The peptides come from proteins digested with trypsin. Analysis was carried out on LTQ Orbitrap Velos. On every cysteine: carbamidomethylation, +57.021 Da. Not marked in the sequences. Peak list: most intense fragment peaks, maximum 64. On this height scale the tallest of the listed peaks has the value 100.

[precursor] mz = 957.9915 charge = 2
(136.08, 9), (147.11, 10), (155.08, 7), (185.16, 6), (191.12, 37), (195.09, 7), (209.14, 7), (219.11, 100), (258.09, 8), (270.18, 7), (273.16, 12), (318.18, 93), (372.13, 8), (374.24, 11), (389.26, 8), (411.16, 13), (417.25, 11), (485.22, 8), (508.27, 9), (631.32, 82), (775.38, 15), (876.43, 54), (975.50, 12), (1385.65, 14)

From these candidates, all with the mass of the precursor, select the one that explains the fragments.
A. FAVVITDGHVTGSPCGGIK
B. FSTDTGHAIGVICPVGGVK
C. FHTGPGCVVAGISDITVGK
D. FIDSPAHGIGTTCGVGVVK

A.

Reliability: high
Peak labels: 147.11 -> y1, 191.12 -> a2, 195.09 -> internal GH, 219.11 -> b2, 258.09 -> internal PC, 270.18 -> internal AVV, 318.18 -> b3, 372.13 -> internal PCGG, 374.24 -> y4, 389.26 -> a4, 411.16 -> internal TDGH, 417.25 -> b4, 631.32 -> y6, 775.38 -> y8, 876.43 -> y9, 975.50 -> y10, 1385.65 -> y14